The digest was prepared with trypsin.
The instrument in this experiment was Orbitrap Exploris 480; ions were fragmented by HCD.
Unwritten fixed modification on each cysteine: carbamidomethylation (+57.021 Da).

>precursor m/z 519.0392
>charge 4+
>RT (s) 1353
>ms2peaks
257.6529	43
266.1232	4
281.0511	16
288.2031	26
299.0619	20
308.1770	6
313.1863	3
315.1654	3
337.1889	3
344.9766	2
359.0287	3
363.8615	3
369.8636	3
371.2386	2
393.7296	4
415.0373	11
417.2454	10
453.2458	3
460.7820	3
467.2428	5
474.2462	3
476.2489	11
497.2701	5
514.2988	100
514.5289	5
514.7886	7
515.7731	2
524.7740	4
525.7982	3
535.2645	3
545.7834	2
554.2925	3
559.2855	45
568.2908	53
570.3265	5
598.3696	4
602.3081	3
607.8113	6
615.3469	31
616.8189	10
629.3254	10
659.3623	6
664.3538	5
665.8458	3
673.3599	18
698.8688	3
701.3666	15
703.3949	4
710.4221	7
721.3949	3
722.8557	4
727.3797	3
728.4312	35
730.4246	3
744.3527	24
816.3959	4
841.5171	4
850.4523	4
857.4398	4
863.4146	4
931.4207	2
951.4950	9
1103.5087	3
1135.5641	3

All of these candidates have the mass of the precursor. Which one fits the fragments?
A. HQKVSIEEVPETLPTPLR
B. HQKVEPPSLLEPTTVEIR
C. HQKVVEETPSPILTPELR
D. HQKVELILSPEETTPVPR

(C)
For the b and y ions, the match counts are 4 for A, 3 for B, 16 for C and 2 for D.

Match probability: 99%
Peaks accounted for: 288.20: y(2), 417.25: y(3), 514.30: y(4), 257.65: y(4)++, 615.35: y(5), 308.18: y(5)++, 728.43: y(6), 841.52: y(7), 266.12: b(2), 721.39: b(6), 951.50: b(8), 476.25: b(8)++, 524.77: b(9)++, 568.29: b(10)++, 616.82: b(11)++, 673.36: b(12)++, 497.27: y(4)-NH3, 710.42: y(6)-H2O, 460.78: y(8)-H2O++, 703.39: b(6)-H2O, 467.24: b(8)-H2O++, 515.77: b(9)-H2O++, 559.29: b(10)-H2O++, 607.81: b(11)-H2O++, 664.35: b(12)-H2O++